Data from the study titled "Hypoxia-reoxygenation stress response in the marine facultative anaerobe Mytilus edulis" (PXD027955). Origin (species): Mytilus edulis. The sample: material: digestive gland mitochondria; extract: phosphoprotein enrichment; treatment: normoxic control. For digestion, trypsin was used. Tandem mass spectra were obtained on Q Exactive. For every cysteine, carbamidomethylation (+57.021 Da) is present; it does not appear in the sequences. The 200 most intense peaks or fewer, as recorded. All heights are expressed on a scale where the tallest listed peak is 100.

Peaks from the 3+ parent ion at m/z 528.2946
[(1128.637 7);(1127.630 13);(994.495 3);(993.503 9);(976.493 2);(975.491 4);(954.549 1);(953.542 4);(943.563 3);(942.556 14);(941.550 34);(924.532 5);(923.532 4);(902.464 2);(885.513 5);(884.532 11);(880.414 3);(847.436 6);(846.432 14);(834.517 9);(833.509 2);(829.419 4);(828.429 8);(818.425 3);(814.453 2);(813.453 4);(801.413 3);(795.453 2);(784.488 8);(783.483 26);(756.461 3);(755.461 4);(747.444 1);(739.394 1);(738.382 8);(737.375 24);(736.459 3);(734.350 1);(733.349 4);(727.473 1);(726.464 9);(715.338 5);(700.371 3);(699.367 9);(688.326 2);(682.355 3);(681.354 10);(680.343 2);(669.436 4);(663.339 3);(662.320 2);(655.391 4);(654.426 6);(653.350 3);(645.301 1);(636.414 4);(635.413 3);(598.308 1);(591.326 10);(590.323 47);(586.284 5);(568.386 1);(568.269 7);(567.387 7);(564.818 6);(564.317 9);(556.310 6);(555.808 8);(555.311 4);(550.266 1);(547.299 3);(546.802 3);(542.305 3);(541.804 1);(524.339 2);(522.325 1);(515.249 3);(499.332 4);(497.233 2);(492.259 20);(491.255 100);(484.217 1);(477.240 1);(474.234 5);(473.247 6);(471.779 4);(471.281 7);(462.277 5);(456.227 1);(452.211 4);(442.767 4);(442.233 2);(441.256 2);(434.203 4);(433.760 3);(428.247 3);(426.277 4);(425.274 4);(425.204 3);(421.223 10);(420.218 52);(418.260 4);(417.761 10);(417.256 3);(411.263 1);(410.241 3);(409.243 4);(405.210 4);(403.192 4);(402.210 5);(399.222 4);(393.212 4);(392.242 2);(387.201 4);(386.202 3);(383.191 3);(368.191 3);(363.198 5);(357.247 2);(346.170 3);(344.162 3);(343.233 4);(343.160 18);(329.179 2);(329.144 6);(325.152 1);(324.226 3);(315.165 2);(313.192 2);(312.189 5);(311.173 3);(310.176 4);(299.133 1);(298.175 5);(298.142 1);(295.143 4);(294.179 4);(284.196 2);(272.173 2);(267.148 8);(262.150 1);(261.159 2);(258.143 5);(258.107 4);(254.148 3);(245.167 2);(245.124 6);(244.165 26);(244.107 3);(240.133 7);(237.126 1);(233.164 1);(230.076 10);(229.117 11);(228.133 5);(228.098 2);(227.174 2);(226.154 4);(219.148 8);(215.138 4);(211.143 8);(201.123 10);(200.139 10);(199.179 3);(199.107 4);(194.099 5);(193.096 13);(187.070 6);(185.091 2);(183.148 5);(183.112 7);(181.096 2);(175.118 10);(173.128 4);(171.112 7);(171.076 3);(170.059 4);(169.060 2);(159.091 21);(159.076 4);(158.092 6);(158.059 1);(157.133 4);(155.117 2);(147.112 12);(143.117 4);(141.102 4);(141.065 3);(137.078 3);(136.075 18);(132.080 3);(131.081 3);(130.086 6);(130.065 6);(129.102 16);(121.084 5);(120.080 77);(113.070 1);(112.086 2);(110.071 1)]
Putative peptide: LDNIWGTGGGIRPVK
Confidence: 95%
Theoretical neutral mass: 1581.8627 Da
Precursor mass error: -0.5 ppm
Bonds covered: 11 of 14
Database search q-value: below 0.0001
Fragment annotation: 112.086 -> immonium R-NH3; 129.102 -> y_1-H2O; 130.086 -> y_1-NH3; 147.112 -> y_1; 159.091 -> immonium W; 201.123 -> a_2; 228.133 -> internal GGI; 229.117 -> b_2; 315.165 -> a_3; 325.152 -> b_3-H2O; 343.160 -> b_3; 343.233 -> y_3; 344.162 -> b_3 iso1; 392.242 -> y_8^2+; 433.760 -> y_9-H2O^2+; 442.767 -> y_9^2+; 462.277 -> y_10-H2O^2+; 471.281 -> y_10^2+; 471.779 -> y_10^2+ iso1; 499.332 -> y_4; 555.311 -> y_11-H2O^2+; 555.808 -> y_11-NH3^2+; 556.310 -> y_11-NH3^2+ iso1; 564.317 -> y_11^2+; 564.818 -> y_11^2+ iso1; 669.436 -> y_6; 726.464 -> y_7; 727.473 -> y_7 iso1; 783.483 -> y_8; 784.488 -> y_8 iso1; 884.532 -> y_9; 923.532 -> y_10-H2O; 924.532 -> y_10-NH3; 941.550 -> y_10; 942.556 -> y_10 iso1; 943.563 -> y_10 iso2; 1127.630 -> y_11; 1128.637 -> y_11 iso1
Apparently also in the isolation window: EKQEAIFFVAGTSR/3 at m/z 528.28, with 175.118 -> y_1; 258.143 -> b_2; 262.150 -> y_2; 363.198 -> y_3; 386.202 -> b_3; 420.218 -> y_4; 491.255 -> y_5; 586.284 -> b_5; 590.323 -> y_6; 699.367 -> b_6; 846.432 -> b_7; 993.503 -> b_8